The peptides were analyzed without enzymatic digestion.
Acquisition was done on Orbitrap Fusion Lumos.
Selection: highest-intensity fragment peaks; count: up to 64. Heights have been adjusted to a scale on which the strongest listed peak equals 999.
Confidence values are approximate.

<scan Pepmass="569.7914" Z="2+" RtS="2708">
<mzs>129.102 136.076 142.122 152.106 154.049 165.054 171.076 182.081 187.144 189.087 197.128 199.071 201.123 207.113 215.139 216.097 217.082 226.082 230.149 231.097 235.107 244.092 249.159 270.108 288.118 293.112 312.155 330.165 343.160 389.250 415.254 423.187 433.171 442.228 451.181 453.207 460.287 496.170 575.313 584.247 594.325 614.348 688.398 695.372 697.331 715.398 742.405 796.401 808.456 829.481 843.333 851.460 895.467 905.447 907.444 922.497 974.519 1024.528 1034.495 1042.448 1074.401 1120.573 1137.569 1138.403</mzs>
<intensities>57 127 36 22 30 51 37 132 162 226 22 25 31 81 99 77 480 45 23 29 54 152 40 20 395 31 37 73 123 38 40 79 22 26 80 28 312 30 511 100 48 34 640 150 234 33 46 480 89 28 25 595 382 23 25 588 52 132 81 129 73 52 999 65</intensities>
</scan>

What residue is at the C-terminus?
Leucine or isoleucine, symbol L/I.

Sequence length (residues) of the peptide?
Residue count: 10.

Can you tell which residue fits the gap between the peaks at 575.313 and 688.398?
Taking the difference yields 113.085, in agreement with leucine or isoleucine (L/I), residue mass 113.084.

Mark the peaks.
688.398 -> y6; 851.460 -> y7; 922.497 -> y8; 575.313 -> y5; 217.082 -> b2; 288.118 -> b3; 460.287 -> y4; 189.087 -> a2; 136.076 -> immonium Y; 215.139 -> y2-H2O; 207.113 -> internal AY-CO; 451.181 -> b4; 423.187 -> a4; 235.107 -> internal AY; 389.250 -> y3; 199.071 -> b2-H2O; 433.171 -> b4-H2O; 270.108 -> b3-H2O

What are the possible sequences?
SEAYIDARTL
Confidence in the match: 0.99
Probably co-isolated: LTDITKGVQY, 2+, precursor 569.31. Ions: 182.081 -> y1; 330.165 -> b3; 594.325 -> y5; 695.372 -> y6; 808.456 -> y7; 1024.528 -> y9